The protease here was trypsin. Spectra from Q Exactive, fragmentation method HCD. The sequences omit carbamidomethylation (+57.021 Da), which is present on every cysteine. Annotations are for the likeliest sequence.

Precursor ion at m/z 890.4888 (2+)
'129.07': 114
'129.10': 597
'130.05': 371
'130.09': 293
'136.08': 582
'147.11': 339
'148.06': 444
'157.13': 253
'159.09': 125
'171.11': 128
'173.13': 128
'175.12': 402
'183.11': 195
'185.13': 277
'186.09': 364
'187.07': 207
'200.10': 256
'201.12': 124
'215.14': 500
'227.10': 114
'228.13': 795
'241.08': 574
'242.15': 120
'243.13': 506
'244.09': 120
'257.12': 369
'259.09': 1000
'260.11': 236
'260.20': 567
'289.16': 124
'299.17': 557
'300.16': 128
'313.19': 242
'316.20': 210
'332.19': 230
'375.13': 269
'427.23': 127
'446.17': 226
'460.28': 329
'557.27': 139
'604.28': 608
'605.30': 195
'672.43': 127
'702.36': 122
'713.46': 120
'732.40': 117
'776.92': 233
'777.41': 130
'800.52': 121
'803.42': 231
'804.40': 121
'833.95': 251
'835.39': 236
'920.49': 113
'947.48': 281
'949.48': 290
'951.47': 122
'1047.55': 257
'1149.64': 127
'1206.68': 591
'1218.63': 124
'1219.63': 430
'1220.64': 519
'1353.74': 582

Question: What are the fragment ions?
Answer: 129.10 = y1-H2O | 130.09 = y1-NH3 | 147.11 = y1 | 228.13 = b2 | 260.20 = y2 | 299.17 = b3 | 300.16 = int. VAE | 427.23 = b4 | 460.28 = y4 | 557.27 = b5-NH3 | 672.43 = y6 | 732.40 = y13-H2O^2+ | 776.92 = y14^2+ | 800.52 = y7 | 833.95 = y15^2+ | 1149.64 = y10 | 1206.68 = y11 | 1353.74 = y12

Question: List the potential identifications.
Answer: INAQFGSFDKLVAELK (prob. 99%)

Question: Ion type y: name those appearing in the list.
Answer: y1, y2, y4, y6, y7, y10, y11, y12, y14 and y15.

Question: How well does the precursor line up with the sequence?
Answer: The computed m/z is 890.4856; the error is therefore +3.6 ppm.